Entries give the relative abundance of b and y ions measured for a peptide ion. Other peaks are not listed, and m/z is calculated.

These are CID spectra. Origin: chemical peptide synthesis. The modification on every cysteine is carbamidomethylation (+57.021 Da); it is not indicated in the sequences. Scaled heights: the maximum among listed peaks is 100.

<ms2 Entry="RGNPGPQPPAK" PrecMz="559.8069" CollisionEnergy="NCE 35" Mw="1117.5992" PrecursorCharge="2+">
<mz_array>315.203 328.173 354.183 402.709 412.255 425.226 451.236 481.756 482.247 486.754 540.314 579.300 637.367 694.388 707.358 791.441 804.411 962.505 972.501</mz_array>
<intensity_array>6 12 4 7 71 1 5 1 13 2 2 1 2 1 100 9 3 2 10</intensity_array>
<annotation>"y3" "b3" "b7^2+" "b8^2+" "y4" "b4" "b9^2+" "y10^2+" "b5" "b10^2+" "y5" "b6" "y6" "y7" "b7" "y8" "b8" "y10" "b10"</annotation>
</ms2>

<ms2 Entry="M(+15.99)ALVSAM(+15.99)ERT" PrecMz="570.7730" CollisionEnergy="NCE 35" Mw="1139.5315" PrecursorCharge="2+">
<mz_array>219.080 276.167 332.164 405.209 431.232 461.737 497.255 511.244 518.264 552.245 589.301 623.282 710.314 736.337 809.382 865.379 922.466 993.503</mz_array>
<intensity_array>23 3 56 6 33 4 2 25 5 10 2 14 100 2 76 1 18 2</intensity_array>
<annotation>"b2" "y2" "b3" "y3" "b4" "y8^2+" "y9^2+" "b9^2+" "b5" "y4" "b6" "y5" "y6" "b7" "y7" "b8" "y8" "y9"</annotation>
</ms2>

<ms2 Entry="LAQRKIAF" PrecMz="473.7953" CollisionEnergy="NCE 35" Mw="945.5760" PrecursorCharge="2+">
<mz_array>166.086 185.128 237.123 239.655 299.195 313.187 317.705 350.207 355.737 381.735 391.256 417.253 469.288 478.302 597.383 634.404 710.467 762.462 781.504 833.499</mz_array>
<intensity_array>21 17 30 1 5 3 2 3 60 27 100 33 4 1 59 8 57 14 9 3</intensity_array>
<annotation>"y1" "b2" "y2" "y4^2+" "b5^2+" "b3" "y5^2+" "y3" "b6^2+" "y6^2+" "b7^2+" "y7^2+" "b4" "y4" "b5" "y5" "b6" "y6" "b7" "y7"</annotation>
</ms2>

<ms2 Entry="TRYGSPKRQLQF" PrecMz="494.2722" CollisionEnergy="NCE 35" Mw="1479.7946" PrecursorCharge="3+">
<mz_array>166.086 258.156 283.140 294.145 331.666 395.714 407.229 421.219 458.772 473.764 478.241 535.287 537.794 565.273 594.336 612.330 658.365 691.389 819.484</mz_array>
<intensity_array>16 5 8 5 3 26 2 2 16 16 10 3 13 45 74 11 100 10 2</intensity_array>
<annotation>"y1" "b2" "b5^2+" "y2" "b6^2+" "b7^2+" "y3" "b3" "y7^2+" "b8^2+" "b4" "y4" "b9^2+" "b5" "b10^2+" "y10^2+" "b11^2+" "y5" "y6"</annotation>
</ms2>

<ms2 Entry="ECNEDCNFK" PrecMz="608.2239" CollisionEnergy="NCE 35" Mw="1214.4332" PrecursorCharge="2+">
<mz_array>290.081 294.181 406.666 408.224 463.687 533.166 543.703 568.255 648.193 683.282 808.224 812.324 926.367 1069.335</mz_array>
<intensity_array>5 17 2 21 7 4 5 39 5 100 1 22 35 2</intensity_array>
<annotation>"b2" "y2" "y6^2+" "y3" "y7^2+" "b4" "y8^2+" "y4" "b5" "y5" "b6" "y6" "y7" "b8"</annotation>
</ms2>

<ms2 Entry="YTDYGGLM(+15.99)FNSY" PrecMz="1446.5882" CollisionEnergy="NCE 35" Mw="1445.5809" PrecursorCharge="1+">
<mz_array>530.225 543.209 600.230 657.251 677.260 770.336 790.344 847.365 904.387 917.371 1064.439 1067.450 1178.482 1182.477 1265.514 1283.525</mz_array>
<intensity_array>3 2 1 6 45 27 10 12 57 62 72 53 88 31 100 6</intensity_array>
<annotation>"y4" "b4" "b5" "b6" "y5" "b7" "y6" "y7" "y8" "b8" "b9" "y9" "b10" "y10" "b11" "y11"</annotation>
</ms2>

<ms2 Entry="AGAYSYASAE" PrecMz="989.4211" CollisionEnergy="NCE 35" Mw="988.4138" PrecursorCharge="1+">
<mz_array>363.166 450.198 540.230 613.262 627.262 684.299 771.331 790.325 842.368 861.362</mz_array>
<intensity_array>3 8 17 27 27 33 56 13 100 8</intensity_array>
<annotation>"b4" "b5" "y5" "b6" "y6" "b7" "b8" "y7" "b9" "y8"</annotation>
</ms2>

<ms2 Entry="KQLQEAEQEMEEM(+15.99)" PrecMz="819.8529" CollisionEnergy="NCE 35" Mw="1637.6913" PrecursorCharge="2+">
<mz_array>257.161 295.096 370.245 424.138 478.246 498.303 542.767 555.179 608.287 627.346 672.809 684.221 698.383 737.330 812.280 827.426 941.323 955.484 1012.360 1084.527 1141.402 1215.567 1269.461 1344.610 1382.545 1473.653</mz_array>
<intensity_array>2 20 14 17 4 11 4 56 6 44 21 38 63 69 13 29 34 73 37 85 33 100 19 91 11 47</intensity_array>
<annotation>"b2" "y2" "b3" "y3" "b8^2+" "b4" "b9^2+" "y4" "b10^2+" "b5" "b11^2+" "y5" "b6" "b12^2+" "y6" "b7" "y7" "b8" "y8" "b9" "y9" "b10" "y10" "b11" "y11" "b12"</annotation>
</ms2>

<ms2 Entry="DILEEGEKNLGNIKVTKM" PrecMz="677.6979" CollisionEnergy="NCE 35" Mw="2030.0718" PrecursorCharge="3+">
<mz_array>229.118 278.153 342.202 360.228 379.201 417.249 445.760 457.727 471.245 478.269 502.302 514.748 559.324 571.290 599.801 600.288 606.364 623.371 656.823 657.309 687.892 713.365 716.403 719.448 780.924 786.352 826.946 833.491 845.446 877.470 890.513 901.988 914.447 941.518 1003.597 1028.490 1117.640 1141.573 1198.595 1312.638 1425.722</mz_array>
<intensity_array>11 3 7 1 4 2 4 4 5 7 2 4 4 4 3 5 14 13 4 3 3 7 37 5 48 4 6 6 66 10 14 100 4 67 2 7 3 3 2 2 2</intensity_array>
<annotation>"b2" "y2" "b3" "y6^2+" "y3" "y7^2+" "y8^2+" "b8^2+" "b4" "y4" "y9^2+" "b9^2+" "y10^2+" "b10^2+" "b11^2+" "b5" "y5" "y11^2+" "b12^2+" "b6" "y12^2+" "b13^2+" "y13^2+" "y6" "y14^2+" "b7" "b15^2+" "y7" "y15^2+" "b16^2+" "y8" "y16^2+" "b8" "b17^2+" "y9" "b9" "y10" "b10" "b11" "b12" "b13"</annotation>
</ms2>

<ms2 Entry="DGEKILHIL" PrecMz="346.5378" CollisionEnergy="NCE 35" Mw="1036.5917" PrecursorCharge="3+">
<mz_array>132.102 173.056 215.600 245.186 248.168 272.142 302.098 304.710 328.684 368.758 382.245 397.214 430.193 433.279 453.756 461.790 495.329 543.277 608.413 793.420</mz_array>
<intensity_array>11 6 10 11 5 4 14 19 27 8 15 28 7 14 23 100 52 2 7 1</intensity_array>
<annotation>"y1" "b2" "b4^2+" "y2" "y4^2+" "b5^2+" "b3" "y5^2+" "b6^2+" "y6^2+" "y3" "b7^2+" "b4" "y7^2+" "b8^2+" "y8^2+" "y4" "b5" "y5" "b7"</annotation>
</ms2>

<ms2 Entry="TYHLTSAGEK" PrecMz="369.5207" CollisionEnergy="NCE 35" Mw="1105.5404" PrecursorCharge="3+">
<mz_array>147.113 167.092 201.592 202.611 246.127 258.134 265.118 276.155 296.650 308.658 333.177 352.174 353.193 387.693 402.177 404.214 416.203 421.722 480.725 491.246 503.254 515.261 592.294 616.309 703.341 705.378</mz_array>
<intensity_array>16 3 3 14 22 11 8 5 14 57 89 76 16 14 14 54 5 35 19 95 100 24 8 16 5 5</intensity_array>
<annotation>"y1" "y3^2+" "b3^2+" "y4^2+" "y5^2+" "b4^2+" "b2" "y2" "y6^2+" "b5^2+" "y3" "b6^2+" "y7^2+" "b7^2+" "b3" "y4" "b8^2+" "y8^2+" "b9^2+" "y5" "y9^2+" "b4" "y6" "b5" "b6" "y7"</annotation>
</ms2>

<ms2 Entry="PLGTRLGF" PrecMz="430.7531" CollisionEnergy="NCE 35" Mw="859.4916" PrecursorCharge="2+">
<mz_array>166.086 211.144 223.108 263.161 268.166 319.703 325.685 348.214 369.213 382.227 492.293 525.314 593.341 638.398 650.362 695.420 763.446</mz_array>
<intensity_array>29 21 1 4 3 2 5 15 1 5 2 2 10 1 100 24 15</intensity_array>
<annotation>"y1" "b2" "y2" "b5^2+" "b3" "b6^2+" "y6^2+" "b7^2+" "b4" "y7^2+" "y4" "b5" "y5" "b6" "y6" "b7" "y7"</annotation>
</ms2>